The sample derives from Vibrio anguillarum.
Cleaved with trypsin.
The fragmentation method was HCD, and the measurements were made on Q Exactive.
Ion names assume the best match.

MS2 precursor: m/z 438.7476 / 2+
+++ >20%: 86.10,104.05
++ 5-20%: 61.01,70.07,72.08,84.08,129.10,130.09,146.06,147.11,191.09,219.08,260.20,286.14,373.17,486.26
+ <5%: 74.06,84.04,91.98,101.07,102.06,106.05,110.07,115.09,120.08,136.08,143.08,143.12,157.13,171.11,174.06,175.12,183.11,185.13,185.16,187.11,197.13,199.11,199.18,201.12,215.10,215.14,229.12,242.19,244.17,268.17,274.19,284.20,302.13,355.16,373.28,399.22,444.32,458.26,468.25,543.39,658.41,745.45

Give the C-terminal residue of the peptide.
The residue is lysine (K).

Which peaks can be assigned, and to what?
147.11 y1 +K; 260.20 y2 +I; 373.28 y3 +L; 444.32 y4 +A; 543.39 y5 +V; 658.41 y6 +D; 745.45 y7 +S; 219.08 b2 +MS; 129.10 y1-H2O; 130.09 y1-NH3; 242.19 y2-H2O; 191.09 a2; 143.12 internal VA-CO; 157.13 internal AL-CO; 171.11 internal VA; 185.13 internal AL; 187.11 internal DV-CO; 215.10 internal DV; 284.20 internal VAL; 286.14 internal DVA; 302.13 internal SDV; 373.17 internal SDVA; 399.22 internal DVAL; 72.08 imm V; 84.08 imm K-NH3; 86.10 imm L/I; 104.05 imm M

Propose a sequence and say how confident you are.
MSDVALIK
Est. probability: 99%

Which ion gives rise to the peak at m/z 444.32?
The ion observed at m/z 444.32 is y4. It represents the last 4 residues (ALIK), charge 1+.

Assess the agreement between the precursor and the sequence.
Theoretical m/z = 438.7466, thus error = +2.3 ppm.

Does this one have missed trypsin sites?
There are none.